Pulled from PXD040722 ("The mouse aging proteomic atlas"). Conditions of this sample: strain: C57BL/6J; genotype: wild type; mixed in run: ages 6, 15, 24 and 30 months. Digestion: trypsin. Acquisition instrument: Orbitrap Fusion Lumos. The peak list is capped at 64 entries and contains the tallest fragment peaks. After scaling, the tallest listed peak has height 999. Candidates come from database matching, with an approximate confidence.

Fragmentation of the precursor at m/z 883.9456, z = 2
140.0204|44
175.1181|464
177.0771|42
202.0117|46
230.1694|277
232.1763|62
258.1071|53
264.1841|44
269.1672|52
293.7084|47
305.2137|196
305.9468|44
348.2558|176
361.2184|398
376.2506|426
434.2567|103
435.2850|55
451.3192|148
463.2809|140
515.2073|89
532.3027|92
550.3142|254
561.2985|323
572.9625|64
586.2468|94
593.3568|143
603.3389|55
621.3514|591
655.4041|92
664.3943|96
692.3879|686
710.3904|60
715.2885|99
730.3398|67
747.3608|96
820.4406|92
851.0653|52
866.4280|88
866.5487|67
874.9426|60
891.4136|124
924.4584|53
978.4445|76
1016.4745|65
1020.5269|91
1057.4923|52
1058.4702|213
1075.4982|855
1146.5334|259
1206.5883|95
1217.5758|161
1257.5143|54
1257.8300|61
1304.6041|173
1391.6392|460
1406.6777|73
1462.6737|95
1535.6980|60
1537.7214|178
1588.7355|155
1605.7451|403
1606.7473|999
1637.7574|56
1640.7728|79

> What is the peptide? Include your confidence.
(tmtpro)-ASSAAPSGSGEAESVR
Estimated probability: 0.99

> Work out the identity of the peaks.
y1 175.1181
y3 361.2184
y5 561.2985
y7 747.3608
y9 891.4136
y10 978.4445
y11 1075.4982
y12 1146.5334
y13 1217.5758
y14 1304.6041
y15 1391.6392
b1 376.2506
b2 463.2809
b3 550.3142
b4 621.3514
b5 692.3879
b9 1020.5269
b11 1206.5883
b13 1406.6777
y7-NH3 730.3398
y11-H2O 1057.4923
y11-NH3 1058.4702
b3-H2O 532.3027
b4-H2O 603.3389
a1 348.2558
a2 435.2850
a4 593.3568
a5 664.3943
precursor-H2O(2+) 874.9426
int GEA 258.1071
int PSGSGE 515.2073
cleaved tag 305.2137

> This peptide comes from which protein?
Pantothenate kinase 2, mitochondrial (Pank2, Q7M753), residues 54 to 69.

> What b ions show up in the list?
b1, b2, b3, b4, b5, b9, b11 and b13.